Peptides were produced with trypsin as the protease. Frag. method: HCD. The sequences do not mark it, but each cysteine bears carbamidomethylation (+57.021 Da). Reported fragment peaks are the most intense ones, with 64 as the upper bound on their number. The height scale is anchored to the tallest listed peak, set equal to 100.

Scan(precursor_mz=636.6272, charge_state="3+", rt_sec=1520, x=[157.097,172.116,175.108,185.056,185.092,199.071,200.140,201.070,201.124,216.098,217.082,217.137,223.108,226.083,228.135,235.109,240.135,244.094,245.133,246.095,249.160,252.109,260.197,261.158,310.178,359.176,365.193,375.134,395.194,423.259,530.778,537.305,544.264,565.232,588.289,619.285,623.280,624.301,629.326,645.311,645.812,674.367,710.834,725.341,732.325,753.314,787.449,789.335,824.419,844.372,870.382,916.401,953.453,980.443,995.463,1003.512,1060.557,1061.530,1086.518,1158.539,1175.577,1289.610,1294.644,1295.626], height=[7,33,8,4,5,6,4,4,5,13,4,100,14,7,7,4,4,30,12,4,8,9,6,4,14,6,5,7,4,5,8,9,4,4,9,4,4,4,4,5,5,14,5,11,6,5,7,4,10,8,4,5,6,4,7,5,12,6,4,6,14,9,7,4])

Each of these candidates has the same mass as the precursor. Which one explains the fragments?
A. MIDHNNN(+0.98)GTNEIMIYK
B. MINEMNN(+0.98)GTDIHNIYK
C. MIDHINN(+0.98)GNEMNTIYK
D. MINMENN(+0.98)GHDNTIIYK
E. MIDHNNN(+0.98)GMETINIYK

Select B (MINEMNN(+0.98)GTDIHNIYK). Per candidate, the matched b and y ions number 3 for A, 15 for B, 3 for C, 11 for D and 4 for E.

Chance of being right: 98%
Peaks accounted for:
* 310.178 = y2
* 423.259 = y3
* 537.305 = y4
* 674.367 = y5
* 787.449 = y6
* 1003.512 = y8
* 1060.557 = y9
* 530.778 = y9^2
* 1175.577 = y10
* 588.289 = y10^2
* 1289.610 = y11
* 645.311 = y11^2
* 710.834 = y12^2
* 245.133 = b2
* 359.176 = b3
* 1158.539 = y10-NH3
* 217.137 = a2
* 199.071 = internal TD-H2O
* 200.140 = internal IN-CO
* 216.098 = internal NE-CO
* 217.082 = internal TD
* 226.083 = internal NE-H2O
* 228.135 = internal IN
* 244.094 = internal NE
* 252.109 = internal HN
* 365.193 = internal IHN
* 375.134 = internal NEM
* 645.812 = y11^2 13C